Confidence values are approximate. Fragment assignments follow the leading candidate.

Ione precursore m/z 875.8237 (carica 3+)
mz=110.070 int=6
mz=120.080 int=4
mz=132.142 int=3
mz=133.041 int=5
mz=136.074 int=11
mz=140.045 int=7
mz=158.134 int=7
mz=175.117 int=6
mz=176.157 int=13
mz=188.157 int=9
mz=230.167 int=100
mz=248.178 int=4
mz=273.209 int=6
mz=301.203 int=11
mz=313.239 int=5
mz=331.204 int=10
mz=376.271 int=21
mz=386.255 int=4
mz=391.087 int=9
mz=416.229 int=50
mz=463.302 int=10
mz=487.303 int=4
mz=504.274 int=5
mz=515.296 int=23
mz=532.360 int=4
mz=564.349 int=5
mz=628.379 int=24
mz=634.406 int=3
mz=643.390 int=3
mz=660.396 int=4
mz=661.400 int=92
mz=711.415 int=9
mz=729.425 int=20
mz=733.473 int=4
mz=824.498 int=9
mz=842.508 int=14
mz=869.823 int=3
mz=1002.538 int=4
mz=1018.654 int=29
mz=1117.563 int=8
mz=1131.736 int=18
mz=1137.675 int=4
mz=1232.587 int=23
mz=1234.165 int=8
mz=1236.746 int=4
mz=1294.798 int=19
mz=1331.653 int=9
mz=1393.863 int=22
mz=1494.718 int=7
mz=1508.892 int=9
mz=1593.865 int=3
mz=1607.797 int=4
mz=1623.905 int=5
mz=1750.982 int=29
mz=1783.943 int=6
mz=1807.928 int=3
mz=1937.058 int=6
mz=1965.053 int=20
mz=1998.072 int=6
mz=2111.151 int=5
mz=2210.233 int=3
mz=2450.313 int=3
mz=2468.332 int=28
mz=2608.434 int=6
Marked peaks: C(cam) immonium (133.041), Y immonium (136.074), tag ion (230.167), a1+ (273.209), b1+ (301.203), y4++ (331.204), y1+ (376.271), int. C(cam)DD (391.087), b2+ (416.229), y2+ (463.302), a3+ (487.303), b3+ (515.296), y3+ (564.349), b4+ (628.379), int. YLK(tmt) (634.406), y4-H2O+ (643.390), y4+ (661.400), b5-H2O+ (711.415), b5+ (729.425), int. VYLK(tmt) (733.473), b6-H2O+ (824.498), b6+ (842.508), precursor-H2O+++ (869.823), b7+ (1002.538), y5+ (1018.654), b8+ (1117.563), y6+ (1131.736), b9+ (1232.587), y7+ (1294.798), b10+ (1331.653), y8+ (1393.863), b11+ (1494.718), y9+ (1508.892), b12+ (1607.797), y10+ (1623.905), y11+ (1783.943), a13+ (1937.058), b13+ (1965.053), y13+ (1998.072), y14+ (2111.151), y15+ (2210.233)
Peptide: (tmt)-ADVLTLC(cam)DDVYLK(tmt)PTSK(tmt)
Certainty: 99%
PTMs: a TMT 6/10/11-plex tag on the N-terminus, carbamidomethylation on C7, a TMT 6/10/11-plex tag on K13 and a TMT 6/10/11-plex tag on K17
Intensity explained: 79%
Cleavages seen: 16 of 16
Taxon: Nematostella vectensis
Neutral mass: 2624.449 Da
Residues the ladder does not order: none

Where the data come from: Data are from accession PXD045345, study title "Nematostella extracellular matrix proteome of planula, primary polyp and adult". Organism: Nematostella vectensis. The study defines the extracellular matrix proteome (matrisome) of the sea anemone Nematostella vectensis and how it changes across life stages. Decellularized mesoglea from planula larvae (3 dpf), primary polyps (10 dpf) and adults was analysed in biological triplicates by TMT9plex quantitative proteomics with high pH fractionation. Experimental condition: material: decellularized mesoglea (extracellular matrix). The proteins were cleaved with trypsin. The data come from Q Exactive.